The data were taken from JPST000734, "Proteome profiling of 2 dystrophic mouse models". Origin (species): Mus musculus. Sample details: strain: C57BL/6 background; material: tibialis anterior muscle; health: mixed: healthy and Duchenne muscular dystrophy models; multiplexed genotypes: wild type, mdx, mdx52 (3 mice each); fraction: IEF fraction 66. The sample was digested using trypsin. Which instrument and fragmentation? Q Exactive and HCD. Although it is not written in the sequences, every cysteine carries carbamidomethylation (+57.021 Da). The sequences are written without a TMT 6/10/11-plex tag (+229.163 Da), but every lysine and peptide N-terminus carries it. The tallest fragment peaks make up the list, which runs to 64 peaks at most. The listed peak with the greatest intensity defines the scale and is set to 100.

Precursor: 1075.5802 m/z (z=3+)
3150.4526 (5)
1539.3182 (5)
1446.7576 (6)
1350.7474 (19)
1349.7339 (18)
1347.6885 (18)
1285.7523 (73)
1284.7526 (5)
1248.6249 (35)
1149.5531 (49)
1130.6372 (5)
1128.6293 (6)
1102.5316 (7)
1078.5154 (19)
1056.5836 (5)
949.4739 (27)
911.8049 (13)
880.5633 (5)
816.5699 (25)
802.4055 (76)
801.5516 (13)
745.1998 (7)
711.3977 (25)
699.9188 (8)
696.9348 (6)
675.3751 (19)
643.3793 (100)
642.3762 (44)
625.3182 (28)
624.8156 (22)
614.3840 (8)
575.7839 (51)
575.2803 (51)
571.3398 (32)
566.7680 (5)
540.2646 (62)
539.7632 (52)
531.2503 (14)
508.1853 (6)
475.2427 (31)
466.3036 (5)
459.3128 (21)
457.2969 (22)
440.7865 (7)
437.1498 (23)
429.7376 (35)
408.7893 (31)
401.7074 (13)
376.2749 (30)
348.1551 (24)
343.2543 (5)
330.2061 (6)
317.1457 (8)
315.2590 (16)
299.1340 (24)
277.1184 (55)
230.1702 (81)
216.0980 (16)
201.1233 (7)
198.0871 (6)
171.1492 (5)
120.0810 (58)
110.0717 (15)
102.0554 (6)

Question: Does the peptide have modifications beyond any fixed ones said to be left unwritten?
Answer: Yes. Present: oxidation on M21.

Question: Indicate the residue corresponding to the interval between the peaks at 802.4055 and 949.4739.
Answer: A residue mass of 147.0684, that of phenylalanine (F), matches the observed gap of 147.0684.

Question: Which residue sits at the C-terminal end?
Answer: Residue: lysine (K).

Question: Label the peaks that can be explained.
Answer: 643.3793 y7-CH4SO^2, 230.1702 whole tag, 802.4055 b5, 1285.7523 y7-CH4SO, 120.0810 immonium F, 1149.5531 b8, 642.3762 b4, 1248.6249 b9, 571.3398 b3, 408.7893 y3-CH4SO^2, 376.2749 y1, 949.4739 b6, 816.5699 y3-CH4SO, 348.1551 int. FEA, 299.1340 int. TNT-H2O, 437.1498 int. CFE, 457.2969 b2, 459.3128 y2-CH4SO, 675.3751 y7^2, 1078.5154 b7, 1347.6885 b10, 315.2590 a1, 614.3840 a4, 317.1457 int. TNT, 440.7865 y3^2, 508.1853 int. ACFE, 1446.7576 b11, 102.0554 immonium E, 343.2543 b1, 880.5633 y3

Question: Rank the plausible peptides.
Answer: INNACFEAVVVTNTIPQEDKM[Oxidation]K
Reliability: firm

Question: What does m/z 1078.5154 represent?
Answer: The ion observed at m/z 1078.5154 is b7. It represents the first 7 residues (INNACFE), charge 1+.

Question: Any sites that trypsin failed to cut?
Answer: Yes, 1; the enzyme did not cut after K20.

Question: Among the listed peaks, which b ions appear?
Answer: b1, b2, b3, b4, b5, b6, b7, b8, b9, b10 and b11.